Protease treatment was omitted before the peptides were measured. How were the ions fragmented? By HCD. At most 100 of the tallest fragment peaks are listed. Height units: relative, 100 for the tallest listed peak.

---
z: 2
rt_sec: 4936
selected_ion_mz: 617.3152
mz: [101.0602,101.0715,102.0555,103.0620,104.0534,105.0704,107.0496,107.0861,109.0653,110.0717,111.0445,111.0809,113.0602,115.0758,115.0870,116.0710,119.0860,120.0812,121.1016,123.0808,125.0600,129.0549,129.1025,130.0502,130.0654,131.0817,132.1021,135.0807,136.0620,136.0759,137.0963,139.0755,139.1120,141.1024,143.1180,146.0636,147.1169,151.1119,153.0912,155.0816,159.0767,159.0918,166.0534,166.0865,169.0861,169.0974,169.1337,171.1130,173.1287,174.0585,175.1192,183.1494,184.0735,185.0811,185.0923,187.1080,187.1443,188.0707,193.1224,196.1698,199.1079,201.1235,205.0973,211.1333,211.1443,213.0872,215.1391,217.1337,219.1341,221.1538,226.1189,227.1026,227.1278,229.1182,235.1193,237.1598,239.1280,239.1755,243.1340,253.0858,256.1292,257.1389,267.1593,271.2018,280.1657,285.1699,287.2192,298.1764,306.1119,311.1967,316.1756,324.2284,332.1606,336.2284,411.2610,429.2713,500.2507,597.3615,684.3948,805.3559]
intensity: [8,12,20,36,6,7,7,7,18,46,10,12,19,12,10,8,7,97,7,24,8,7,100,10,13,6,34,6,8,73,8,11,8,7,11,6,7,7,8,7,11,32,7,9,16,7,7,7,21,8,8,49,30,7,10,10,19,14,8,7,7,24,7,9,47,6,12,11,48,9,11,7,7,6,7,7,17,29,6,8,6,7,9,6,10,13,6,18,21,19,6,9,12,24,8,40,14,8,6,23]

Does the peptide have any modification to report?
Yes, namely oxidation on M3.

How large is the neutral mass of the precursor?
1232.616 Da, where the mass equals 2 times (m/z − 1.00728).

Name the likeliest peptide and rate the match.
SAM(ox)PFSPAPLSL
Confidence: 99%

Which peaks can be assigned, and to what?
{"immonium M": 104.0534, "immonium F": 120.0812, "a2": 131.0817, "y1": 132.1021, "b2": 159.0767, "y2-H2O": 201.1235, "y2": 219.1341, "int. SPA": 256.1292, "int. PLS-H2O": 280.1657, "int. PLS": 298.1764, "b3": 306.1119, "int. PFS": 332.1606, "y4-H2O": 411.2610, "y4": 429.2713, "int. PFSPA": 500.2507, "y6": 597.3615, "y7": 684.3948, "b8": 805.3559}